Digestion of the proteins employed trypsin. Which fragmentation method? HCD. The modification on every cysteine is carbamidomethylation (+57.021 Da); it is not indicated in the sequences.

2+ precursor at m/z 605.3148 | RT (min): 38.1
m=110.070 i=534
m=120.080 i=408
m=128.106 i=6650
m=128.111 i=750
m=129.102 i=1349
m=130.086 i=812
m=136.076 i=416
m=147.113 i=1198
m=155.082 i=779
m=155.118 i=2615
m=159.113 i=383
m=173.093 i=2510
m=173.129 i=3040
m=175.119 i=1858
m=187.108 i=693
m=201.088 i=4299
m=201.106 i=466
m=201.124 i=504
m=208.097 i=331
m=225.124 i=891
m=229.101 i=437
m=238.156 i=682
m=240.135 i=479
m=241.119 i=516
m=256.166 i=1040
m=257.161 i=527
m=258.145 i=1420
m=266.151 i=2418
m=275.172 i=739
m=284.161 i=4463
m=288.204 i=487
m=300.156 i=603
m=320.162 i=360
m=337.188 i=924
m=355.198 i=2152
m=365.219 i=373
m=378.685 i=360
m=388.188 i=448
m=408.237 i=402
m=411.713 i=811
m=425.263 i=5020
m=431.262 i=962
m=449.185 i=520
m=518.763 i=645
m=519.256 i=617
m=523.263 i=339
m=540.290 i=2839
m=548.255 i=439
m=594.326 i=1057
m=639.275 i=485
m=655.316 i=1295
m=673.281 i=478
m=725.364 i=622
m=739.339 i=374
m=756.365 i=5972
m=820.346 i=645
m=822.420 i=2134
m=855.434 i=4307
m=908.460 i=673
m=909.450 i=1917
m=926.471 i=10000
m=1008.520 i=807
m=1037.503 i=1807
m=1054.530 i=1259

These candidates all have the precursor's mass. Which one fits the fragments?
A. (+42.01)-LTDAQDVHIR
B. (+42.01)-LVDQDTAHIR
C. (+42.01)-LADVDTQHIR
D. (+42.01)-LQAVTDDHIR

(D)
Ion matches (b and y): 4 for A, 4 for B, 4 for C and 12 for D.

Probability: 99%
Peak identities:
  175.119 y1
  288.204 y2
  425.263 y3
  540.290 y4
  655.316 y5
  756.365 y6
  378.685 y6++
  855.434 y7
  926.471 y8
  1054.530 y9
  284.161 b2
  355.198 b3
  408.237 y3-NH3
  523.263 y4-NH3
  739.339 y6-NH3
  908.460 y8-H2O
  909.450 y8-NH3
  1037.503 y9-NH3
  518.763 y9-H2O++
  519.256 y9-NH3++
  266.151 b2-H2O
  337.188 b3-H2O
  128.106 a1
  256.166 a2
  173.129 int(VT-CO)
  201.124 int(VT)
  110.070 immonium H